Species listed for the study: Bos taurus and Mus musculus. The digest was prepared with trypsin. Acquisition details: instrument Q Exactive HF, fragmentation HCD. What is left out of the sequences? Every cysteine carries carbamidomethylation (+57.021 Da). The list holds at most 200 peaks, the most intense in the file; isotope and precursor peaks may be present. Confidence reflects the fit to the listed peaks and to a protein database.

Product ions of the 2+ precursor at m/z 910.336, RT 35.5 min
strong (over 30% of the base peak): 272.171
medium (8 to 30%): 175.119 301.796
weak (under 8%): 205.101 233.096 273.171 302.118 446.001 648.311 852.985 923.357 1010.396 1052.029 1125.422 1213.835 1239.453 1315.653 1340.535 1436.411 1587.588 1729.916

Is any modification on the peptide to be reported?
The answer is no.

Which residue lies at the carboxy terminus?
Arginine (R).

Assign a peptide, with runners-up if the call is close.
1. MTSCTNDSCDFNDPR: 99%

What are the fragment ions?
y1 at 175.119; y2 at 272.171; y5 at 648.311; y7 at 923.357; y8 at 1010.396; y9 at 1125.422; y10 at 1239.453; y11 at 1340.535; y13 at 1587.588; b2 at 233.096; b3-H2O at 302.118; a2 at 205.101